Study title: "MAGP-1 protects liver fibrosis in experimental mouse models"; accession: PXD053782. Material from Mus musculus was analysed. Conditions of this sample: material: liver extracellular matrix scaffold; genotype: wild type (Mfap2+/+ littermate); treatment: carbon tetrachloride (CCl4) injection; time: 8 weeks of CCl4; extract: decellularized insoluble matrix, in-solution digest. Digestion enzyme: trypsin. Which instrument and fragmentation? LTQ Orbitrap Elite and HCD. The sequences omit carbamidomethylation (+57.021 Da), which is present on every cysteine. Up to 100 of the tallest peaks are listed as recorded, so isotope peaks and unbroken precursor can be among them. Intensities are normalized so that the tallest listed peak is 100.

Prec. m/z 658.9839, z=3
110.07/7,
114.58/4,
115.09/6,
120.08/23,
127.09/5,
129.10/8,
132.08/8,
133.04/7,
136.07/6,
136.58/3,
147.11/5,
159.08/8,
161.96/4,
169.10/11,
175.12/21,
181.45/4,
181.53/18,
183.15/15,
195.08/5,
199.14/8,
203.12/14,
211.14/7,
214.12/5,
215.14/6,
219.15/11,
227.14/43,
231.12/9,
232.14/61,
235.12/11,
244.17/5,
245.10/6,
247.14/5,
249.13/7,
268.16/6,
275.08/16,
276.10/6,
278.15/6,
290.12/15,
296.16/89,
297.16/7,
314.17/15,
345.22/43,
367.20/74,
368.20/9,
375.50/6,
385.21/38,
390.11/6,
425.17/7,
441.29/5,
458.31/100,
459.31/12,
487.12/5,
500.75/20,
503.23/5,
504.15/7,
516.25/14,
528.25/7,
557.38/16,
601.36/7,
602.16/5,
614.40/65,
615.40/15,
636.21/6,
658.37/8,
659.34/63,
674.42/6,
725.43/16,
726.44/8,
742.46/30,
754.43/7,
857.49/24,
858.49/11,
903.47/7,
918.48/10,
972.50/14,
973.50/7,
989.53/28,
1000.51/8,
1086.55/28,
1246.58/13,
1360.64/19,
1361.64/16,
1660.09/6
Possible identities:
1. (+27.99)-VVSAMVNCNDDQGVLLGR: 0.90
Mods: formylation on the N-terminus
Precursor mass error: -0.0 ppm
Bonds covered: 16 of 17
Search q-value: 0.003
From protein: Protein-glutamine gamma-glutamyltransferase 2 (Tgm2, P21981)
Position in protein: 223-240
Taxon: Mus musculus
Observed mass: 1973.930 Da
Residues whose order the peaks leave open: V1-V2
Assignments:
m/z 133.04: immonium C(cam)
m/z 159.08: internal-SA
m/z 175.12: y1+
m/z 199.14: a2+
m/z 203.12: internal-MV-CO
m/z 214.12: internal-VN
m/z 227.14: b2+
m/z 231.12: internal-MV
m/z 232.14: y2+
m/z 275.08: internal-NC
m/z 290.12: internal-SAM
m/z 296.16: b3-H2O+
m/z 314.17: b3+
m/z 345.22: y3+
m/z 367.20: b4-H2O+
m/z 368.20: b4-H2O+ 13C
m/z 385.21: b4+
m/z 390.11: internal-CND
m/z 441.29: y4-NH3+
m/z 458.31: y4+
m/z 459.31: y4+ 13C
m/z 516.25: b5+
m/z 557.38: y5+
m/z 614.40: y6+
m/z 615.40: y6+ 13C
m/z 725.43: y7-NH3+
m/z 726.44: y7-NH3+ 13C
m/z 742.46: y7+
m/z 857.49: y8+
m/z 858.49: y8+ 13C
m/z 972.50: y9+
m/z 1086.55: y10+
m/z 1246.58: y11+
m/z 1360.64: y12+
m/z 1361.64: y12+ 13C